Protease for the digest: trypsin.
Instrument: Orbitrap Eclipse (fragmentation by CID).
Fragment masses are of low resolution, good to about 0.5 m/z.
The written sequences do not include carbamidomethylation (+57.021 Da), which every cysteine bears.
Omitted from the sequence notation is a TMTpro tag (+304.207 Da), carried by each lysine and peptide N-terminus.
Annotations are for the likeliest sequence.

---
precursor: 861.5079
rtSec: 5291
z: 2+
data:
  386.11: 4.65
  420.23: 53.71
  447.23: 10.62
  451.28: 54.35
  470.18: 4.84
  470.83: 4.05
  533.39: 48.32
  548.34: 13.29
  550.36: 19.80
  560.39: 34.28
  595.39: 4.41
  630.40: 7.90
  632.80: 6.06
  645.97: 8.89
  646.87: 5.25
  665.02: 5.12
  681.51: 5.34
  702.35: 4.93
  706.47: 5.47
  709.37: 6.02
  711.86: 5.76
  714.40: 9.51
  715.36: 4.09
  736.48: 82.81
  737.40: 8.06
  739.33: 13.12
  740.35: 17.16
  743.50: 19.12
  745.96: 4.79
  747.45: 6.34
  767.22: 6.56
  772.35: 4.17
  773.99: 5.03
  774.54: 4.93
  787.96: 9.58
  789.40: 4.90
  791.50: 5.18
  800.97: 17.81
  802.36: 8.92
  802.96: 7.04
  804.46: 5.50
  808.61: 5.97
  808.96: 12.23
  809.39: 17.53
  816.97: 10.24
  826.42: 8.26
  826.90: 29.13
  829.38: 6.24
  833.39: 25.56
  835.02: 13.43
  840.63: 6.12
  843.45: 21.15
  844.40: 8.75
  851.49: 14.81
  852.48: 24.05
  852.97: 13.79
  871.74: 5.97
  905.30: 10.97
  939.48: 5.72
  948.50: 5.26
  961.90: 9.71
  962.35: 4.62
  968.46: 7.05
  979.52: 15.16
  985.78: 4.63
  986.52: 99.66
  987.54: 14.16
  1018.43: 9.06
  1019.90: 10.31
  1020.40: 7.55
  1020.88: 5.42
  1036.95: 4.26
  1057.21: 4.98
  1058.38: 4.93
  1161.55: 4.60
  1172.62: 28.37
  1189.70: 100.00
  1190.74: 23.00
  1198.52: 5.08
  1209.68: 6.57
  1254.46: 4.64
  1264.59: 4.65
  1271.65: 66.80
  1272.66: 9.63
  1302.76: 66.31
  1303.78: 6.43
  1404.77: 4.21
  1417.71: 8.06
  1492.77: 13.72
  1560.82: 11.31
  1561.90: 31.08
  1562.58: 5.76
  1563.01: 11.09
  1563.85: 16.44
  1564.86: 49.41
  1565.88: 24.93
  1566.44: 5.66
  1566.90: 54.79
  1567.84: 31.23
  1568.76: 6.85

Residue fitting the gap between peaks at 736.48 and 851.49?
The interval measures 115.01 and matches aspartate (D), residue mass 115.03.

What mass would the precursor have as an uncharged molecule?
Taking the proton mass 1.00728 off the m/z and then multiplying by 2 gives 1721.001 Da.

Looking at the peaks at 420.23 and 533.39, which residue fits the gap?
With a residue mass of 113.08, leucine or isoleucine (L/I) matches the gap of 113.16.

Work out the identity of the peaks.
y1: 451.28
y2: 550.36
y3: 736.48
y4: 851.49
y5: 979.52
y7: 1189.70
y7^2: 595.39
y8: 1302.76
b1: 420.23
b2: 533.39
b3: 630.40
b4: 743.50
b6: 986.52
b7: 1172.62
b8: 1271.65
b6-18: 968.46
prec-18^2: 852.48
y3 isotope: 737.40
b6 isotope: 987.54
y7 isotope: 1190.74
b8 isotope: 1272.66
y8 isotope: 1303.78

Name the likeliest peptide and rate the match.
DLPIQDWVK
Chance of being right: 99%

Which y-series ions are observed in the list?
y1, y2, y3, y4, y5, y7 and y8.

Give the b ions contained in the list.
b1, b2, b3, b4, b6, b7 and b8.

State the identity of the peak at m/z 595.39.
m/z 595.39 = y7^2; the last 7 residues (PIQDWVK), charge 2+.

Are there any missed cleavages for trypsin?
Zero.